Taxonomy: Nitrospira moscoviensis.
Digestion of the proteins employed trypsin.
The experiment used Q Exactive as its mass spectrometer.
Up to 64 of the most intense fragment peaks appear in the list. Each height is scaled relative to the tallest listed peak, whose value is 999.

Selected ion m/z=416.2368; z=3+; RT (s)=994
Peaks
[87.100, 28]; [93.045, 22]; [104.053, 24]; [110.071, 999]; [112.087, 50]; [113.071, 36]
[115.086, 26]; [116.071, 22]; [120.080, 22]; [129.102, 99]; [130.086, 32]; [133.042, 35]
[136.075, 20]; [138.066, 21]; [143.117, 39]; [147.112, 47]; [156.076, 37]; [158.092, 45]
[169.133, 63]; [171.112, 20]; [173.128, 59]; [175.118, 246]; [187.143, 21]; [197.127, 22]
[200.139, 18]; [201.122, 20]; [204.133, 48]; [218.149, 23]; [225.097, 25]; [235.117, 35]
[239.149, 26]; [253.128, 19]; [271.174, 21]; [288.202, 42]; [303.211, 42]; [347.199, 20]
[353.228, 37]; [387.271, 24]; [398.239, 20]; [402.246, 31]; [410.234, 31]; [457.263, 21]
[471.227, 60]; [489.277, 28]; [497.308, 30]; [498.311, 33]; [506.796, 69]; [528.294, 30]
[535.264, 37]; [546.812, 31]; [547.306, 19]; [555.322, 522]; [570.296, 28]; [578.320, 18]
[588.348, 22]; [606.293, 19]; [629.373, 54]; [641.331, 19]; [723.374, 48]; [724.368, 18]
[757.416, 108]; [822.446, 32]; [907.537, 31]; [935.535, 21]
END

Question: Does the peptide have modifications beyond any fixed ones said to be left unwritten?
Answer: No reportable modification.

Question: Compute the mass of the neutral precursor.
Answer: M = (m/z − 1.00728) × 3 = 1245.689 Da.

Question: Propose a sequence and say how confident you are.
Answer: HPVRPGSEVLR (firm)

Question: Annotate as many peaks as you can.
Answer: 110.071 (imm(H)) | 112.087 (imm(R-NH3)) | 158.092 (y(1)-NH3) | 169.133 (int PV-CO) | 175.118 (y(1)) | 197.127 (int PV) | 235.117 (b(2)) | 271.174 (y(2)-NH3) | 288.202 (y(2)) | 353.228 (int PVR) | 387.271 (y(3)) | 410.234 (p-H2O^3) | 457.263 (y(8)^2) | 506.796 (y(9)^2) | 546.812 (y(10)-NH3^2) | 555.322 (y(10)^2) | 757.416 (y(7))

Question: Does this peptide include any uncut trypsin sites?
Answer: None were missed.

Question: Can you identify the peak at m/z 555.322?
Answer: Ion y(10)^2 is the peak at m/z 555.322: the last 10 residues (PVRPGSEVLR), charge 2+.

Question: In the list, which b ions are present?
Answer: b2.

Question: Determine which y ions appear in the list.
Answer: y1, y2, y3, y7, y8, y9 and y10.